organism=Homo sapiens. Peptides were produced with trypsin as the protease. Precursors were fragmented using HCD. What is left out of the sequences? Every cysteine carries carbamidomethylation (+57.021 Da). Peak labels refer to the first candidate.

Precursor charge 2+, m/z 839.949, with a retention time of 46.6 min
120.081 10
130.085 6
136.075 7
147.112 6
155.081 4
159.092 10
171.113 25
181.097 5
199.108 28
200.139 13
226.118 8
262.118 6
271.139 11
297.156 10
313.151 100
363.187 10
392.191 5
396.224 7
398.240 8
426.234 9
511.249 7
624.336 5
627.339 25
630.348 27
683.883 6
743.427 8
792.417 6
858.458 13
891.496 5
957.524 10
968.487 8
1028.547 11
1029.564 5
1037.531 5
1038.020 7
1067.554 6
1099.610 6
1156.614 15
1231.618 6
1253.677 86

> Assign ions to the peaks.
[(313.151, "b3+"), (1253.677, "y13+"), (199.108, "b2+"), (630.348, "y6+"), (171.113, "a2+"), (627.339, "y13++"), (1156.614, "y12+"), (858.458, "y8+"), (1028.547, "y10+"), (363.187, "y3+"), (297.156, "int. PGAA"), (957.524, "y9+"), (426.234, "b4+"), (398.240, "a4+"), (743.427, "y7+"), (226.118, "int. PGA"), (511.249, "int. PGAAVD"), (396.224, "int. PGAAV"), (147.112, "y1+"), (130.085, "y1-NH3+"), (1099.610, "y11+"), (683.883, "y14++"), (181.097, "b2-H2O+"), (155.081, "int. PG")]

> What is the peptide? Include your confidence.
[+42.0106]-GVNLPGAAVDLPAVSEK
P(correct): 99%
Alternative assignments: none

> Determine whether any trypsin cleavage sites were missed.
Zero.

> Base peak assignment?
At m/z 313.151 the ion is b3+, which denotes the first 3 residues (GVN), charge 1+.